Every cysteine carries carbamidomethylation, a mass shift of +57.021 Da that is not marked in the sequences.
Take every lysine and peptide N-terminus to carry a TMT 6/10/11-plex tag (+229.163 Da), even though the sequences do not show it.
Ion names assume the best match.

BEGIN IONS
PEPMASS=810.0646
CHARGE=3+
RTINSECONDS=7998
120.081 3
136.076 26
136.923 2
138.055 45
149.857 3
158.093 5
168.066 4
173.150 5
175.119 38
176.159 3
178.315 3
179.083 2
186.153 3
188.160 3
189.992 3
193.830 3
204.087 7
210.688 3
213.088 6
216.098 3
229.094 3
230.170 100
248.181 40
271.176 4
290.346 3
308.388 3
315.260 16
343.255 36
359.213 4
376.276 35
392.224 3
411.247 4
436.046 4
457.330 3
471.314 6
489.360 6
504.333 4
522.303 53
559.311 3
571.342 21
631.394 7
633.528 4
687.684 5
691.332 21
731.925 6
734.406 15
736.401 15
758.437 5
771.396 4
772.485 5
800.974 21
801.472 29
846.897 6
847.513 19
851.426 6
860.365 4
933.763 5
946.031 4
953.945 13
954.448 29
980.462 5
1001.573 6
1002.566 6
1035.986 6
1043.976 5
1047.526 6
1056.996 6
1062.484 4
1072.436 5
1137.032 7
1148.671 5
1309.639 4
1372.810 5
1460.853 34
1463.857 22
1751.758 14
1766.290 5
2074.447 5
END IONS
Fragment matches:
m/z 175.119: y(1) +R
m/z 522.303: y(4) +YAI
m/z 736.401: y(6) +VD
m/z 851.426: y(7) +D
m/z 980.462: y(8) +E
m/z 691.332: y(11)++ +MNR
m/z 343.255: b(1) +I
m/z 571.342: b(3) +NN
m/z 734.406: b(4) +Y
m/z 1047.526: b(7) +TPD
m/z 846.897: b(12)++
m/z 953.945: b(14)++ +VD
m/z 158.093: y(1)-NH3
m/z 271.176: y(2)-NH3
m/z 1062.484: b(16)-NH3++
m/z 315.260: a(1)
m/z 136.076: Imm-Y
m/z 230.170: whole tag
m/z 954.448: b(14)++ iso1
Candidates:
  INNYTPDMNREDVDYAIR (99%)
Modified residues: only the fixed ones; Mass error: +1.2 ppm; Intensity explained: 46%; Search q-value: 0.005; Protein match: Macrophage metalloelastase (MMP12, P39900)

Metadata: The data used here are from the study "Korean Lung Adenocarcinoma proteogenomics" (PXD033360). organism=Homo sapiens. The sample: material: lung tissue; clinical group: never-smoker lung adenocarcinoma without EGFR or ALK alteration; extract: tryptic peptides, high-pH reversed-phase fraction, global proteome; fraction: 4. The digest was prepared with trypsin. The instrument was Q Exactive, and the fragmentation method was HCD.